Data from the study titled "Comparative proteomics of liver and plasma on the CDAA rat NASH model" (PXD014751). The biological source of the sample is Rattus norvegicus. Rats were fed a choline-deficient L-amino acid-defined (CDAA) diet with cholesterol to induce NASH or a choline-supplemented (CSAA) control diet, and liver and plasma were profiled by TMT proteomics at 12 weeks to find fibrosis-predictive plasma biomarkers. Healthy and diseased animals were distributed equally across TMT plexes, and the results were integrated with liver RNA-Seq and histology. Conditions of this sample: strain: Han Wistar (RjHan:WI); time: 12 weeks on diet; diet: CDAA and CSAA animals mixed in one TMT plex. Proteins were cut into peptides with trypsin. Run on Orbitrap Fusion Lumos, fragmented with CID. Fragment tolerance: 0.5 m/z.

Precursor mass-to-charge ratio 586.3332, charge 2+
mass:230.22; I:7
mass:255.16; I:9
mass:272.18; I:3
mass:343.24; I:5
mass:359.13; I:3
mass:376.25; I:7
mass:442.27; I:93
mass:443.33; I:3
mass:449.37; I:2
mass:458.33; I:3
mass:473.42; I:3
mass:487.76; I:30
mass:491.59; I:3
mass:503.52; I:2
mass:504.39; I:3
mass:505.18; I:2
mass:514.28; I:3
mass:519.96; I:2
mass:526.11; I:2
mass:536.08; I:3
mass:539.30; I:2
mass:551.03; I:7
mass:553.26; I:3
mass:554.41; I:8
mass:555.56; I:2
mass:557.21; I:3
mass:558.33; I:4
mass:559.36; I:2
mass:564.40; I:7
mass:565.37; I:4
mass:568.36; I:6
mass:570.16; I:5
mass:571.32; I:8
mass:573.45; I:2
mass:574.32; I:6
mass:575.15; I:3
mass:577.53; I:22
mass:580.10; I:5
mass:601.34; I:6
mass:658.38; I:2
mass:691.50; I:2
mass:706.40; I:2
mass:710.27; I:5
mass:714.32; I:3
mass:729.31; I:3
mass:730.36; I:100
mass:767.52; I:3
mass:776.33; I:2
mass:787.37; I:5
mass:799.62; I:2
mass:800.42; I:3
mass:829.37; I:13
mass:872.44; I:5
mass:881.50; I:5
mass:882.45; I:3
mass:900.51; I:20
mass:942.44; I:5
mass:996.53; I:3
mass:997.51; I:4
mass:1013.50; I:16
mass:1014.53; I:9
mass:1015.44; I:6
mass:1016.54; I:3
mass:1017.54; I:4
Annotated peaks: 255.16 = y2-NH3, 272.18 = y2, 343.24 = b1, 442.27 = y4, 443.33 = y4 13C, 514.28 = b3, 539.30 = y5-H2O, 557.21 = y5, 577.53 = precursor-H2O^2, 658.38 = y6, 730.36 = b5, 787.37 = b6, 829.37 = y8, 872.44 = a7, 900.51 = b7, 997.51 = b8
Peptide matches:
1. [TMT6plex]-LGNTDGLPR (0.99)
PTMs: a TMT 6/10/11-plex tag on the N-terminus
Formula: C47[13C]4H87N14[15N]O16
Calculated mass: 1170.6560 Da
Mass error: -3.5 ppm
Explained intensity: 56%
From protein: Alpha-mannosidase 2C1 (Man2c1, F1LPQ3)
Protein's organism: Rattus norvegicus
Measured neutral mass: 1170.652 Da
Residues whose order the peaks leave open: G2-N3